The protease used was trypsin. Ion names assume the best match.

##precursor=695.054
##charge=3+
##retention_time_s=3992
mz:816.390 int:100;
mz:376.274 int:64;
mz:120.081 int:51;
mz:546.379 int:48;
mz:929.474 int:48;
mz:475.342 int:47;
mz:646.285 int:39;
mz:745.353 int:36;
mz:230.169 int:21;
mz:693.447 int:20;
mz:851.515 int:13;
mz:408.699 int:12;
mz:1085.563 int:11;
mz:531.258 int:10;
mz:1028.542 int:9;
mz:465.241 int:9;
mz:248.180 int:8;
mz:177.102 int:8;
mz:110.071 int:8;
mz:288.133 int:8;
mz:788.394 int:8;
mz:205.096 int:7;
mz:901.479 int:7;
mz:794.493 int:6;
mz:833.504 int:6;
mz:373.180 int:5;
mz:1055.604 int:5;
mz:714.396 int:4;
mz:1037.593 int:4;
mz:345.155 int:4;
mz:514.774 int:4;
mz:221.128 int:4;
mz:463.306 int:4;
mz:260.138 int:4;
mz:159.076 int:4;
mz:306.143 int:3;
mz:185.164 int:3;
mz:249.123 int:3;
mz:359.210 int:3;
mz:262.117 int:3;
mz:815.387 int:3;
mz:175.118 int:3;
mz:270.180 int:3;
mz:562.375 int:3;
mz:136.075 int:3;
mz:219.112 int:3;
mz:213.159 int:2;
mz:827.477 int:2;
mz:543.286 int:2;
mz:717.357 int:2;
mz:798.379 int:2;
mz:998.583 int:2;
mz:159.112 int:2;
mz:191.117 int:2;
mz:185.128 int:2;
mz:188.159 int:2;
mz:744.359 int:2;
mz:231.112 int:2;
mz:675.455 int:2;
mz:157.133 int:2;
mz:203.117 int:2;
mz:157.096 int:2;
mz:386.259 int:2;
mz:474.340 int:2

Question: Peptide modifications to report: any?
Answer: Yes, the peptide has a TMT 6/10/11-plex tag on the N-terminus and a TMT 6/10/11-plex tag on K16.

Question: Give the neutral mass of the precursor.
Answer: 2082.140 Da, which is the difference m/z − 1.00728 multiplied by 3.

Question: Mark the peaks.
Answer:
120.081: imm. F
157.096: internal VG
157.133: internal AL-CO
159.076: internal GT
177.102: internal GF-CO
185.128: internal AL
185.164: internal LV-CO
191.117: internal FA-CO
205.096: internal GF
213.159: internal LV
219.112: internal FA
221.128: internal TF-CO
230.169: intact tag
231.112: internal TF-H2O
249.123: internal TF
262.117: internal GFG
270.180: internal LVG
288.133: internal FGT-H2O
306.143: internal FGT
359.210: b1
376.274: y1
475.342: y2
531.258: b3
546.379: y3
646.285: b4
693.447: y4
717.357: a5
745.353: b5
788.394: a6
794.493: y5
798.379: b6-H2O
816.390: b6
833.504: y6-H2O
851.515: y6
901.479: a7
929.474: b7
998.583: y7
1028.542: b8
1037.593: y8-H2O
1055.604: y8
1085.563: b9

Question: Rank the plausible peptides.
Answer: [TMT6plex]-EGDDVALVGFGTFAVK[TMT6plex] (secure, 99%)

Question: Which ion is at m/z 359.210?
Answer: The m/z 359.210 peak is b1, meaning the first residue (E), charge 1+.

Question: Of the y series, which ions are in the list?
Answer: y1, y2, y3, y4, y5, y6, y7 and y8.

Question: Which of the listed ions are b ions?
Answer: b1, b3, b4, b5, b6, b7, b8 and b9.